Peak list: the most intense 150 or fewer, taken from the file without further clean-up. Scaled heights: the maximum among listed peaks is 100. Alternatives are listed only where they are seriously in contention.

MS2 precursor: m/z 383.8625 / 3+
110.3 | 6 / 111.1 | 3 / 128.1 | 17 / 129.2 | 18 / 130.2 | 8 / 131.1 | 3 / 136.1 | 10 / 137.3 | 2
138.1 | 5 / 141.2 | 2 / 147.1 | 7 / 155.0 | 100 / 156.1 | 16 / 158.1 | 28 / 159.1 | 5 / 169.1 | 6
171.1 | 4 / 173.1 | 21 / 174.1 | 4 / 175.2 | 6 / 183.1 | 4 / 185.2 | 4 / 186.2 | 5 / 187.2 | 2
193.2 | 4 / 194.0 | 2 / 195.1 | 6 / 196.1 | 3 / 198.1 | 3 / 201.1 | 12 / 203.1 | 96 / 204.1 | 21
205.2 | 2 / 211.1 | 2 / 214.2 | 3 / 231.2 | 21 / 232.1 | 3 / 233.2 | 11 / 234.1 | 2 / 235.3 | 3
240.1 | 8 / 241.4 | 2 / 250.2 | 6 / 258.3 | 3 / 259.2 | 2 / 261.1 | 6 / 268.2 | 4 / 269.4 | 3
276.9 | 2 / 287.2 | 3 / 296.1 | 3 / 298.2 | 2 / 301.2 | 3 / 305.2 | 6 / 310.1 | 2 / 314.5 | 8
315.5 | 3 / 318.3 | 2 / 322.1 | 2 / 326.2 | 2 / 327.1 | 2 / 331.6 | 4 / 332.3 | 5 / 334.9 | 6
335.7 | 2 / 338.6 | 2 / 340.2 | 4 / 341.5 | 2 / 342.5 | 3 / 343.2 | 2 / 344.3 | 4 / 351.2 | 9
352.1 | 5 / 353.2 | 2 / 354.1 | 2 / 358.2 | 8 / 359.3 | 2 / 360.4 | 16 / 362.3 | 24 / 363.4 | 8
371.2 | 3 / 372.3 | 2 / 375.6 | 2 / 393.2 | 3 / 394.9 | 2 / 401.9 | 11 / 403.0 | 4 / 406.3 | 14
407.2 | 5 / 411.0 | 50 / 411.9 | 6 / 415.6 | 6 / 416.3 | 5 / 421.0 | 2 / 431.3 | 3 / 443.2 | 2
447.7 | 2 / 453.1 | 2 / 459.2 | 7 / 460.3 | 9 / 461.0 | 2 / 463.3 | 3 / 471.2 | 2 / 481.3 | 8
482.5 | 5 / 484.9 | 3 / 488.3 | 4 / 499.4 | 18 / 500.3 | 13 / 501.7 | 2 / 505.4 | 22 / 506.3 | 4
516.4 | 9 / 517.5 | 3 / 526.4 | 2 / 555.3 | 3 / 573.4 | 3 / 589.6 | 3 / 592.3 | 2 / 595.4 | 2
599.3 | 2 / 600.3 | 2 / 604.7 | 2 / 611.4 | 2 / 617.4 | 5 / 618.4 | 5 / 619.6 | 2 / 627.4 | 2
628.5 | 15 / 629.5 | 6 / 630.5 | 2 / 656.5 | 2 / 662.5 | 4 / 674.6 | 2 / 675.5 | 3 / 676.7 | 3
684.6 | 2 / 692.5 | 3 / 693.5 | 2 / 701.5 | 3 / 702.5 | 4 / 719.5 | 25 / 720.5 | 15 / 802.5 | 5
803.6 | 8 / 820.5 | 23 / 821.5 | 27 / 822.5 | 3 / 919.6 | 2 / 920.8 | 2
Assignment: VMVTGYHGTGK
Estimated confidence: 99%
Mods: none; Molecular formula: C50H80N14O15S; Calculated mass: 1148.5648 Da; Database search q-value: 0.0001; Neutral mass: 1148.566 Da; Residues whose order the peaks leave open: V1-M2, T9-K11
Peak assignments: a2 at 203.1; y8++ at 411.0; y7 at 719.5; y4 at 362.3; y8 at 820.5; b2 at 231.2; y5 at 499.4; y1-H2O at 129.2; y7++ at 360.4; y7 isotope at 720.5; y8-H2O++ at 401.9; immonium Y at 136.1; y9++ at 460.3; y10+++ or y7-H2O++ at 351.2; y4 isotope at 363.4; y3 at 305.2; immonium H at 110.3; y6 at 662.5; b5 at 488.3; b4 at 431.3; y9 at 919.6

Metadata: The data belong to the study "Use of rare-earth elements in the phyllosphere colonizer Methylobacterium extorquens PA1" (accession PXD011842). The sample was sourced from Methylorubrum extorquens PA1. Recorded for this sample: strain: PA1; material: bacterial cells. Digestion protease: trypsin. MS2 spectra: HCD, acquired on Orbitrap Fusion. Fragment tolerance: 0.5 m/z.